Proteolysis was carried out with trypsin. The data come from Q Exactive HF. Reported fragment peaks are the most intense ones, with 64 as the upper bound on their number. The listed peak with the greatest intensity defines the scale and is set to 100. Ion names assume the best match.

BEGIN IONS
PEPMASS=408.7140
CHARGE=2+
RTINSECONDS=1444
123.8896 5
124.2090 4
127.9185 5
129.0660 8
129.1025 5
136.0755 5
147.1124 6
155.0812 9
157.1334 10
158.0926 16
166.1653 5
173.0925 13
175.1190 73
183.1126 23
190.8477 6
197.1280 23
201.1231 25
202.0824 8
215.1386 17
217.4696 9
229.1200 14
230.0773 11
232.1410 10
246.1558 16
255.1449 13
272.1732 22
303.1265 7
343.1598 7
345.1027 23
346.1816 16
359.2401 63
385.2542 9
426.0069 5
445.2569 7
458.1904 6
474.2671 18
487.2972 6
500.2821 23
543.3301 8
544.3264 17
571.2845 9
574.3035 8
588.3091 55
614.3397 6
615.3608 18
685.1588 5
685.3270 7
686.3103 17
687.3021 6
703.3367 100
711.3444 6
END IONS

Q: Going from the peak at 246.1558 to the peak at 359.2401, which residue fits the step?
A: With a residue mass of 113.0841, leucine or isoleucine (L/I) matches the gap of 113.0843.

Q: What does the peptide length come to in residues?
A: Number of residues: 7.

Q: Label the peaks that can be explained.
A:
| m/z | ion |
|---|---|
| 158.0926 | y1-NH3 |
| 175.1190 | y1 |
| 201.1231 | a2 |
| 202.0824 | int(DN-CO) |
| 229.1200 | b2 |
| 230.0773 | int(DN) |
| 246.1558 | y2 |
| 343.1598 | b3 |
| 345.1027 | int(DND) |
| 359.2401 | y3 |
| 458.1904 | b4 |
| 474.2671 | y4 |
| 571.2845 | y5-NH3 |
| 588.3091 | y5 |
| 685.3270 | y6-H2O |
| 686.3103 | y6-NH3 |
| 703.3367 | y6 |

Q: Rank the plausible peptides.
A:
1) IDNDLAR (high)